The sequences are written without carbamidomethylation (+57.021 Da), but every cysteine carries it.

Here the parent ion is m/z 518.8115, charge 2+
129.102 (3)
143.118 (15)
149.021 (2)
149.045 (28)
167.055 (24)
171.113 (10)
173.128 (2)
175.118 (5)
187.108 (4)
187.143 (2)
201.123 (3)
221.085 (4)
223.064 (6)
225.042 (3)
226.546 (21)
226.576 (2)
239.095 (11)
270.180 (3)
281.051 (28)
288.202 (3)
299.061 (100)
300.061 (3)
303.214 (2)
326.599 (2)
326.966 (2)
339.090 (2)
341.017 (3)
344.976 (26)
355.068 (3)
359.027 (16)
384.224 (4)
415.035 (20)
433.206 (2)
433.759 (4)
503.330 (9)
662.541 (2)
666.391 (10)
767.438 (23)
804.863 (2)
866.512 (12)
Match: GIVTYSIKR
Confidence: 99%
Next best: none
Formula: C47H81N13O13 | Calculated mass: 1035.6077 Da | Error: +0.7 ppm | Explained intensity: 23% | Backbone bonds with an ion: 6 of 8 | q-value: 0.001 | Neutral mass: 1035.608 Da | Stretches of unproven order: G1-I2, S6-I7
Peak labels:
a2	143.118
b2	171.113
y1	175.118
b3	270.180
y2	303.214
y6++	384.224
y7++	433.759
y4	503.330
y5	666.391
y6	767.438
y7	866.512

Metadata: Organism: Fervidobacterium gondwanense DSM 13020. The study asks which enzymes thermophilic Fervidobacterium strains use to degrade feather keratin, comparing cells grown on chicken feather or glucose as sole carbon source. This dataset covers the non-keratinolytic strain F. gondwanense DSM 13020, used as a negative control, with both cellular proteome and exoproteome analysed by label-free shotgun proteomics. The sample: strain: DSM 13020; genome: CP126501. Cleaved with trypsin. Instrument | Orbitrap Exploris 480.